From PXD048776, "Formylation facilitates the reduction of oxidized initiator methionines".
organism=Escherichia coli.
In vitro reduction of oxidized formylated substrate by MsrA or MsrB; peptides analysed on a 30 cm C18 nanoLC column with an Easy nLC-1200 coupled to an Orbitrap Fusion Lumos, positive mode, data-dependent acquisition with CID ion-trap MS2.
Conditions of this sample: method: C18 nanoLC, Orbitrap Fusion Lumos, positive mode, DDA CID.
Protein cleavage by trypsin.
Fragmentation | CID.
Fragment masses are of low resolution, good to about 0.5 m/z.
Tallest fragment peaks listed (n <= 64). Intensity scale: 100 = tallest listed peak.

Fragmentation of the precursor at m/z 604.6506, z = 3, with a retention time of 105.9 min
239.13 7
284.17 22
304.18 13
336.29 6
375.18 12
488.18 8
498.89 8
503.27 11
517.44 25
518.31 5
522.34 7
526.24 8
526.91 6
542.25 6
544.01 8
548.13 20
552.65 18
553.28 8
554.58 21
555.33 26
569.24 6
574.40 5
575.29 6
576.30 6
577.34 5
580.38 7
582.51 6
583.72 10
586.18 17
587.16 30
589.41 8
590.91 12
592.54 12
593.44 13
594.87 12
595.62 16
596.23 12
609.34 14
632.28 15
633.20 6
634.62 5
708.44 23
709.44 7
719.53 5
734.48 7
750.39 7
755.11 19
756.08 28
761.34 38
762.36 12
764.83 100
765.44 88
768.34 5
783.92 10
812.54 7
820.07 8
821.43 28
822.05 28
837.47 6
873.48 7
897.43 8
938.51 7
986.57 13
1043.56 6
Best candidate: GLLPEVVETIEEQAER, near certain, 99%
PTMs: none; Chemical formula: C78H130N20O29; Calculated mass: 1810.9313 Da; Share of listed intensity explained: 45%; Measured neutral mass: 1810.930 Da; Termini: one end was not made by the enzyme
Peak identities: {"284.17": "b3", "304.18": "y2", "375.18": "y3", "488.18": "y8++", "503.27": "y4", "517.44": "b10-H2O++", "526.24": "b10++", "552.65": "y9++", "590.91": "b11++", "593.44": "y10-H2O++", "609.34": "b6", "632.28": "y5", "633.20": "y5 iso1", "708.44": "b7", "709.44": "b7 iso1", "719.53": "b13++", "755.11": "b14++", "761.34": "y6", "762.36": "y6 iso1", "764.83": "y13++", "821.43": "y14++", "837.47": "b8", "938.51": "b9"}